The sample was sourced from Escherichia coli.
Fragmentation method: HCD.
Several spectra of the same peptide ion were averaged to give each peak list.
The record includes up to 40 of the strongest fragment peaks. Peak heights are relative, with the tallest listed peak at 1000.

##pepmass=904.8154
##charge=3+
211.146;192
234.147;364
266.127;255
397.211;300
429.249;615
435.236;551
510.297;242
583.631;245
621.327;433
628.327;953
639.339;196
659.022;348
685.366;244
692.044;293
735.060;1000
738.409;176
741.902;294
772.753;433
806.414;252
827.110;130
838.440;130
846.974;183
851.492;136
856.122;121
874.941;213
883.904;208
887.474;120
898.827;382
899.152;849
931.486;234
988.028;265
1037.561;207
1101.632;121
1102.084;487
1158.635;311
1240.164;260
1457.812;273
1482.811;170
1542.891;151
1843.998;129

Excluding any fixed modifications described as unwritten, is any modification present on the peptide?
No, none to report.

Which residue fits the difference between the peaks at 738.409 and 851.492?
A gap of 113.083 fits leucine or isoleucine (L/I), residue mass 113.084.

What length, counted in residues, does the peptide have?
A total of 23 residues.

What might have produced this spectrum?
1. RKPERSDLSADINEHLIVELYSK - very strong, 99%

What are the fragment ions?
y2 at 234.147, y3 at 397.211, y4 at 510.297, y5 at 639.339, y6 at 738.409, y7 at 851.492, y9 at 1101.632, y12 at 1457.812, y16 at 1843.998, b7++ at 435.236, b11++ at 628.327, b14++ at 806.414, b15++ at 874.941, b16++ at 931.486, b17++ at 988.028, b18++ at 1037.561, b19++ at 1102.084, b20++ at 1158.635, b21++ at 1240.164, y5-H2O at 621.327, parent-H2O+++ at 898.827, parent-NH3+++ at 899.152

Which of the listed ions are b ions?
b7, b11, b14, b15, b16, b17, b18, b19, b20 and b21.